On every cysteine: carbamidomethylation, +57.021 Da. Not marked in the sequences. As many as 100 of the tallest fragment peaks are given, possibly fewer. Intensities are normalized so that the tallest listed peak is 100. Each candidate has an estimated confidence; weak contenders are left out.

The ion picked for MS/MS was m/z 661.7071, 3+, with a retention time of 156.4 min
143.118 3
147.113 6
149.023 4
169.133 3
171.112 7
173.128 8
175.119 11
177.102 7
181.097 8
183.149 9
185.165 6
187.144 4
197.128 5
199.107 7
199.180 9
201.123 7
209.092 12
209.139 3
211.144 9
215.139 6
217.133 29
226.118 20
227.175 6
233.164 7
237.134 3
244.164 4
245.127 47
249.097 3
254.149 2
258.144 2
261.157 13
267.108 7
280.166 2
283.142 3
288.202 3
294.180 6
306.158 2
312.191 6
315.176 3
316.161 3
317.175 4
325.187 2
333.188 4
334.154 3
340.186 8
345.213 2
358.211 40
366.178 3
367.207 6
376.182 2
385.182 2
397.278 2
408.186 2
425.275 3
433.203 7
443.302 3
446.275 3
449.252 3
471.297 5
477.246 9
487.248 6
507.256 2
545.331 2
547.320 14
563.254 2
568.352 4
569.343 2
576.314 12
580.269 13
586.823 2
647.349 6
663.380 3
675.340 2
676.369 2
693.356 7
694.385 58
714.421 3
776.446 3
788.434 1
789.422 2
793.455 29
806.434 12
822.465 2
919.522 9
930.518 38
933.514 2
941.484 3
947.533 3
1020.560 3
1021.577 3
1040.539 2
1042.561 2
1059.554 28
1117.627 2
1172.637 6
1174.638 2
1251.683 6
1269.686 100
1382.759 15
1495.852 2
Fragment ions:
  175.119 y1 +R
  333.188 y3 +TG
  446.275 y4 +I
  547.320 y5 +T
  694.385 y6 +F
  793.455 y7 +V
  930.518 y8 +H
  1059.554 y9 +E
  1172.637 y10 +I
  586.823 y10++
  1269.686 y11 +P
  1382.759 y12 +L
  1495.852 y13 +L
  714.421 b6
  315.176 y3-H2O
  316.161 y3-NH3
  676.369 y6-H2O
  1251.683 y11-H2O
  226.118 b2-H2O
  183.149 internal LP-CO
  187.144 internal TI-CO
  197.128 internal TI-H2O
  199.180 internal LL-CO
  209.139 internal HV-CO
  211.144 internal LP
  215.139 internal TI
  217.133 internal PF-CO
  227.175 internal LL
  233.164 internal FL-CO
  237.134 internal HV
  245.127 internal PF
  249.097 internal EH-H2O
  261.157 internal FL
  267.108 internal EH
  340.186 internal PIE
  358.211 internal PFL
  366.178 internal EHV
  471.297 internal PFLL
  477.246 internal PIEH
  568.352 internal PFLLP
  576.314 internal PIEHV
Peptide call: DKPFLLPIEHVFTITGR
Confidence: 99%
Bonds covered: 12 of 16 | Protein: Elongation factor Tu (G4V780) | Species: Schistosoma mansoni | Neutral mass: 1982.099 Da

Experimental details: Derived from Schistosoma mansoni. Conditions of this sample: material: male head; time: adult, 45 days after mouse infection; sex: male. The protease used was trypsin.